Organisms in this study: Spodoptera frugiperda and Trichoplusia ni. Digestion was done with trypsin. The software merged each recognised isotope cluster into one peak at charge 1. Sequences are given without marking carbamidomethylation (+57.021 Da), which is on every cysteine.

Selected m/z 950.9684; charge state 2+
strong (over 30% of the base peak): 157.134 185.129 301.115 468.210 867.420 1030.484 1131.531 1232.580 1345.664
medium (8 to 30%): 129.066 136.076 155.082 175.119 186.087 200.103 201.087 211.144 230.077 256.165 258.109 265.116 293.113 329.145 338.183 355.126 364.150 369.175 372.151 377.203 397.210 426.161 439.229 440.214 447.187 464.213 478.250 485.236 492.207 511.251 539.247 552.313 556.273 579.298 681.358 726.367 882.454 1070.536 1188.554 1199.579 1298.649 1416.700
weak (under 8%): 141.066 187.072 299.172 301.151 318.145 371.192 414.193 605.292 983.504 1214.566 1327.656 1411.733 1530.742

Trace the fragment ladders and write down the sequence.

Neutral precursor mass: 1899.922 Da, from m/z 950.9684 at charge 2+.

y ladder as read from the C-terminus, with water plus a proton (19.018) as the base:
y1 175.119: +156.101 = R
y2 338.183: +163.064 = Y
y3 439.229: +101.046 = T
y4 552.313: +113.084 = L/I
y5 681.358: +129.045 = E
y ion 867.420: +186.062 = a gap that could be W, or A + D, or E + G
y ion 1030.484: +163.064 = Y
y ion 1131.531: +101.047 = T
y ion 1232.580: +101.049 = T
y ion 1345.664: +113.084 = L/I
y ion 1416.700: +71.036 = A
y ion 1530.742: +114.042 = N
From the last y ion to the whole peptide (MH+): 370.19 = an open gap

b ladder, starting at 1.007 for a proton, read from the N-terminus:
b2 185.129: +184.122 = a gap that could be A + L/I
b3 256.165: +71.036 = A
b4 371.192: +115.027 = D
b5 485.236: +114.044 = N
b6 556.273: +71.037 = A

Combined: {184.122}ADNALTTY{186.062}ELTYR. These steps give only the mass of each gap. I and L are not distinguished.

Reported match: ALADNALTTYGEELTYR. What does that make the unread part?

The gap of 184.122 is AL, calculated 184.121.
The gap of 186.062 is GE, calculated 186.064.
Its calculated mass is 1899.921 Da, and the precursor gives 1899.922.

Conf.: 0.99
Peak annotations:
- imm(Y), 136.076
- a2, 157.134
- y1, 175.119
- b2, 185.129
- int NA, 186.087
- int AD, 187.072
- int DN, 230.077
- b3, 256.165
- int NAL, 299.172
- int ADN, 301.115
- y2, 338.183
- b4, 371.192
- int ADNA, 372.151
- y3, 439.229
- b5-17, 468.210
- b5, 485.236
- b6-17, 539.247
- y4, 552.313
- b6, 556.273
- y5, 681.358
- y7, 867.420
- y8, 1030.484
- y9, 1131.531
- y10-18, 1214.566
- y10, 1232.580
- y11-18, 1327.656
- y11, 1345.664
- y12, 1416.700
- y13, 1530.742